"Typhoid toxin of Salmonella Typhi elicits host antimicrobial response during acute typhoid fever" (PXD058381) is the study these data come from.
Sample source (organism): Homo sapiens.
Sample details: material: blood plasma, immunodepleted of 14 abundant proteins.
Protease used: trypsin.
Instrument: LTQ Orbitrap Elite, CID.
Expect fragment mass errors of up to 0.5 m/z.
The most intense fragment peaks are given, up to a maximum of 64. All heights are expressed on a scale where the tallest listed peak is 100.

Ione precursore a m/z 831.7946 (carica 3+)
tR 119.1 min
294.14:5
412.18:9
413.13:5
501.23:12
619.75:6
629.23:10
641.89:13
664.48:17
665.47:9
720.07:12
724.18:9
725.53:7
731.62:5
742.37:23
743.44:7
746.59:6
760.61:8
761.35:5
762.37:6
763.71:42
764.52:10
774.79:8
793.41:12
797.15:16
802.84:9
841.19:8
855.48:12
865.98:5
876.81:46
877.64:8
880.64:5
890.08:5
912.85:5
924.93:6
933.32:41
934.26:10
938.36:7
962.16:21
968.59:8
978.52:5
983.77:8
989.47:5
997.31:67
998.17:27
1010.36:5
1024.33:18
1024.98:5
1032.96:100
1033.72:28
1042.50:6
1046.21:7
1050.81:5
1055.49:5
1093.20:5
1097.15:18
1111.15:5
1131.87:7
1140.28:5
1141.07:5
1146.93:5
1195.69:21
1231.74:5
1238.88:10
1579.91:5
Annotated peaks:
y6+	664.48
y12+	1238.88
y14++ +TV	720.07
y15++ +S	763.71
y17++ +LL	876.81
y18++ +L	933.32
y19++ +Q	997.31
y20++ +A	1032.96
y22++ +SQ	1140.28
b5+	501.23
b6+ +Q	629.23
b7+ +L	742.37
b8+ +L	855.48
b9+ +L	968.59
b10+ +S	1055.49
b4-H2O+	412.18
b20-H2O++ or y9+	983.77
y6+ M+1	665.47
b7+ M+1	743.44
Best match: (fo)-ADSQAQLLLSTVVGVFTAPGLHLK
Match confidence: 35%
Runners-up: nothing close
Measured neutral mass: 2492.362 Da